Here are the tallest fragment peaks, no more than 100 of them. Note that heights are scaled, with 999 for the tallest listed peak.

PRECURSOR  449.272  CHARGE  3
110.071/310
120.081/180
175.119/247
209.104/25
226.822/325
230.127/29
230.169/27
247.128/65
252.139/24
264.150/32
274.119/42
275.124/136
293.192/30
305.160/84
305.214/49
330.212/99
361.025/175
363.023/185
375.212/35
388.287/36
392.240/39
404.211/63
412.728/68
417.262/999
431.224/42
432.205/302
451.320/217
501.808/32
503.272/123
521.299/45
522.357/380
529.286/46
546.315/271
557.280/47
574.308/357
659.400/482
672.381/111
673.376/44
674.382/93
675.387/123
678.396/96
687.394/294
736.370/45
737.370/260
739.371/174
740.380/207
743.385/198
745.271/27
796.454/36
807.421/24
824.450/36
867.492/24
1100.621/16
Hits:
1. RFAQAIHAK[TMTpro] (prob. 99%)
Modified residues: a TMTpro tag on K9
Assignments: 659.400: a6 | 522.357: y2 | 574.308: b5 | 110.071: Imm-H | 687.394: b6 | 546.315: a5 | 451.320: y1 | 120.081: Imm-F | 503.272: b4 | 330.212: y3²⁺ | 412.728: b7²⁺ | 404.211: b7-NH3²⁺ | 305.214: cleaved tag | 557.280: b5-NH3 | 824.450: b7 | 796.454: a7 | 375.212: b3 | 252.139: b4²⁺ | 807.421: b7-NH3

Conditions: Proteins were subjected to digestion with trypsin. Spectrometer: Orbitrap Fusion Lumos.